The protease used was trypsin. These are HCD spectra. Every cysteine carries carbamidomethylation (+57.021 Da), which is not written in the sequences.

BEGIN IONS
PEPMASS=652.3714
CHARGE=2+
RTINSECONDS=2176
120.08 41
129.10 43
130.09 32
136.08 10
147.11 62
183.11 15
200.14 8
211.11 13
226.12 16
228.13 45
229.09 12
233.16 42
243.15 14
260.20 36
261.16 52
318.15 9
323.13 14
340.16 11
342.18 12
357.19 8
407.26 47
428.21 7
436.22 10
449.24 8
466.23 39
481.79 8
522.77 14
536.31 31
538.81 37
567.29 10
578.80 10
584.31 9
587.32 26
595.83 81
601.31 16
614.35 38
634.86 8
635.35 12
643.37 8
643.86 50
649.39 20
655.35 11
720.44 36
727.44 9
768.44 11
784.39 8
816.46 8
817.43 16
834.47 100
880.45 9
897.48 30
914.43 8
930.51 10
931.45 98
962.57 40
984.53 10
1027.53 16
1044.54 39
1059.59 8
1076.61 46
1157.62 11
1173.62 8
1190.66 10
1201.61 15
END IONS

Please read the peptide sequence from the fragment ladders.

Precursor m/z = 652.3714, charge = 2+, neutral mass = 1302.728 Da.

y fragments, read from the C-terminus, starting with one water and one proton (19.018):
y1 147.11: +128.09 = K
y2 260.20: +113.09 = L/I
y3 407.26: +147.06 = F
y4 536.31: +129.05 = E
y5 649.39: +113.08 = L/I
y6 720.44: +71.05 = A
y7 834.47: +114.03 = N
y8 962.57: +128.10 = K
y9 1076.61: +114.04 = N
y10 1190.66: +114.05 = N
MH+ exceeds the last y ion by 113.08, corresponding to L/I

b series read N-terminus first; origin at a proton (1.007):
b2 228.13: +227.12 = a gap (could be A + R, or L/I + N, or Q + V, in either order)
b3 342.18: +114.05 = N
b5 584.31: +242.13 = a gap (could be E + L/I, or K + N, in either order)
b6 655.35: +71.04 = A
b8 897.48: +242.13 = a gap (could be E + L/I, or K + N, in either order)
b9 1044.54: +147.06 = F
b10 1157.62: +113.08 = L/I
End of the b ladder to MH+ - H2O: 128.10 = K

Result: INNKNALEFIK, 1302.730 Da (calculated). The ladders do not distinguish L from I.

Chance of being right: 99%
Peak assignments:
F immonium 120.08
y1-H2O 129.10
y1-NH3 130.09
y1 147.11
a2 200.14
b2-NH3 211.11
b2 228.13
int NN 229.09
int FI-CO 233.16
y2 260.20
int FI 261.16
b3 342.18
int NNK 357.19
y3 407.26
int NALE 428.21
b8²⁺ 449.24
y8²⁺ 481.79
b9²⁺ 522.77
y4 536.31
y9²⁺ 538.81
b5-NH3 567.29
b5 584.31
y10-NH3²⁺ 587.32
y10²⁺ 595.83
p-H2O²⁺ 643.37
p-NH3²⁺ 643.86
y5 649.39
b6 655.35
y6 720.44
y7-H2O 816.46
y7 834.47
b8-NH3 880.45
b8 897.48
y8 962.57
b9-NH3 1027.53
b9 1044.54
y9-NH3 1059.59
y9 1076.61
b10 1157.62
y10-NH3 1173.62
y10 1190.66